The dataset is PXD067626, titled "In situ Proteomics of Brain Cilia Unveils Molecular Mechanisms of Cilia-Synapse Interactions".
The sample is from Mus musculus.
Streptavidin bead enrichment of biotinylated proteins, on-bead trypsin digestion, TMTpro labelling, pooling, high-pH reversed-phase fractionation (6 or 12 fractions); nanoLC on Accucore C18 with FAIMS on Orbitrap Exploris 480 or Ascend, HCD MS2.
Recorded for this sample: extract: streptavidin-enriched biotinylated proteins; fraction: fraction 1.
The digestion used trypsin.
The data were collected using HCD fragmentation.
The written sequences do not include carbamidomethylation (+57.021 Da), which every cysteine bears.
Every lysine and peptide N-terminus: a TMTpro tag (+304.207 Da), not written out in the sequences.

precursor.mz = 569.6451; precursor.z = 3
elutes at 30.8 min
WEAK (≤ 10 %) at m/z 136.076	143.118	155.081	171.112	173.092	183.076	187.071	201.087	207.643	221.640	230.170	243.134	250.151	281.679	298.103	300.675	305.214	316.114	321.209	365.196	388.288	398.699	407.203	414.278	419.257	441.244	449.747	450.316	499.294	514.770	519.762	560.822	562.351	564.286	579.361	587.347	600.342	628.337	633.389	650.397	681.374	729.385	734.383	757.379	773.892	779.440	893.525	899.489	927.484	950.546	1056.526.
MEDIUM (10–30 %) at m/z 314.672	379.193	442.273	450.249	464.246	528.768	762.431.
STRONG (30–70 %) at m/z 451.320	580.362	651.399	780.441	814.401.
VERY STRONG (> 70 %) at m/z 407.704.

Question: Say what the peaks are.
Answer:
int(GI-CO)	143.118
int(GI)	171.112
int(EA-CO)	173.092
int(EA-H2O)	183.076
int(GE)	187.071
int(EA)	201.087
b1 2+	221.640
int(IE)	243.134
b2 2+	250.151
y2-H2O 2+	281.679
int(GEE-H2O)	298.103
intact tag	305.214
b3 2+	314.672
int(GEE)	316.114
b4 2+	379.193
b5-H2O 2+	398.699
b5 2+	407.704
a1	414.278
b1	442.273
y1	451.320
b6 2+	464.246
b2	499.294
b7-H2O 2+	519.762
b7 2+	528.768
y2-H2O	562.351
b8 2+	564.286
y2	580.362
a3	600.342
b3	628.337
y3-H2O	633.389
y3	651.399
a4	729.385
b4	757.379
y4-H2O	762.431
y4	780.441
b5	814.401
y5	893.525
a6	899.489
b6	927.484
y6	950.546
b7	1056.526

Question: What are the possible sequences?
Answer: HGEEGIEAEK - 99%

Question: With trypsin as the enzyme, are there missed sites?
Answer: None.

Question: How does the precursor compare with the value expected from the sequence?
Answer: Against the calculated m/z of 569.6450, the error is +0.2 ppm.